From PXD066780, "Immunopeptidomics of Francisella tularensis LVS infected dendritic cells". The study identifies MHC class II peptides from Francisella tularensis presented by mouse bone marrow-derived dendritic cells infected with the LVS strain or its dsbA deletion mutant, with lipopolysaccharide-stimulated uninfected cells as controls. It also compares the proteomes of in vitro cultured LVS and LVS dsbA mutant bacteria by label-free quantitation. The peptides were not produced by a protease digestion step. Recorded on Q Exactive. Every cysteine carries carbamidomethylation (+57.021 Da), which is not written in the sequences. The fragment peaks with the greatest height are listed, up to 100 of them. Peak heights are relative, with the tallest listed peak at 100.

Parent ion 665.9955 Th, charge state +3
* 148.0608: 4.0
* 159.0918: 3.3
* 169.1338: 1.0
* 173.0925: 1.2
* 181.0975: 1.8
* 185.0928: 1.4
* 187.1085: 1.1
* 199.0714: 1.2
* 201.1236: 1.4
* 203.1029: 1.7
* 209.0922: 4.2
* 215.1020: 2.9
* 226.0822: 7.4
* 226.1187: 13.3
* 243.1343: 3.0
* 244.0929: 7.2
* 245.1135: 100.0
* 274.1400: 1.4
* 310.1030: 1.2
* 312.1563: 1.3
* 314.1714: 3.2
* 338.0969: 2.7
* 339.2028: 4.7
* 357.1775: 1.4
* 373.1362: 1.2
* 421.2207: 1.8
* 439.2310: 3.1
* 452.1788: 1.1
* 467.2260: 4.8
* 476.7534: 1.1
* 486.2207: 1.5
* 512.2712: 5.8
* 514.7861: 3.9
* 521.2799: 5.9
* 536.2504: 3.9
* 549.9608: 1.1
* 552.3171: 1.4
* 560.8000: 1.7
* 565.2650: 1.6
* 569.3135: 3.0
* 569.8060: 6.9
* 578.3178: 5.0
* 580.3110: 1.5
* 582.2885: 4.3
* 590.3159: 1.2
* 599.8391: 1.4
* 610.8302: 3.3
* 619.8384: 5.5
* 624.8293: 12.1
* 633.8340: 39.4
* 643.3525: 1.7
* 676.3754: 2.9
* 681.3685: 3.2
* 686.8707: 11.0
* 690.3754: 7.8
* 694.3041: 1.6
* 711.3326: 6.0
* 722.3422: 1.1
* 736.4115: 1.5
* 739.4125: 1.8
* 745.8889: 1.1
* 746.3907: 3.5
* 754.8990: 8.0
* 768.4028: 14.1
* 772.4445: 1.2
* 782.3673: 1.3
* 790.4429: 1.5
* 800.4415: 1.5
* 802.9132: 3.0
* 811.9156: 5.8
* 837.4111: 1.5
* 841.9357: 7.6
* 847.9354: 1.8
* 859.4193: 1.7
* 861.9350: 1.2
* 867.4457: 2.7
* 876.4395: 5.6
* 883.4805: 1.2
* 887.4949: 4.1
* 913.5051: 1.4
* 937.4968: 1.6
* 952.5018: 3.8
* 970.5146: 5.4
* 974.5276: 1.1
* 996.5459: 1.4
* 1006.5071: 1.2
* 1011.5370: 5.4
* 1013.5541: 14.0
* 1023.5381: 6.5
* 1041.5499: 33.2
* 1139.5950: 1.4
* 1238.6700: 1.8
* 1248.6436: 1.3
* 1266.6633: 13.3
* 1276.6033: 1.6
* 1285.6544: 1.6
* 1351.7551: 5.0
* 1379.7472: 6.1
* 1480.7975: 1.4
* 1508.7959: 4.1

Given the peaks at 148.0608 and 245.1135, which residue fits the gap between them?
Observed 97.0527, residue mass 97.0528, matched to proline (P).

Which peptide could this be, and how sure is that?
ESLHLRFSAPQIENEPE
Match probability: 0.99

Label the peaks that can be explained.
245.1135 y2
633.8340 b11^2+
1041.5499 b9
1013.5541 a9
226.1187 internal-PQ
1266.6633 b11
624.8293 b11-H2O^2+
754.8990 b13^2+
690.3754 b12^2+
226.0822 internal-EN-H2O
244.0929 internal-EN
569.8060 b10^2+
1023.5381 b9-H2O
1379.7472 b12
711.3326 internal-PQIENE
521.2799 b9^2+
811.9156 b14^2+
512.2712 b9-H2O^2+
876.4395 b15^2+
970.5146 b8
1351.7551 a12
467.2260 b4
339.2028 internal-PQI
582.2885 internal-PQIEN
1508.7959 b13
148.0608 y1
952.5018 b8-H2O
746.3907 b13-NH3^2+
681.3685 b12-H2O^2+
439.2310 a4
243.1343 internal-IE
802.9132 b14-H2O^2+
1238.6700 a11
560.8000 b10-H2O^2+
736.4115 b6
580.3110 b5
486.2207 internal-IENE
1480.7975 a13
201.1236 internal-SL
552.3171 a5
357.1775 internal-IEN
312.1563 b3-H2O
1248.6436 b11-H2O
883.4805 b7
199.0714 b2-H2O
373.1362 internal-ENE
476.7534 b8-H2O^2+
745.8889 b13-H2O^2+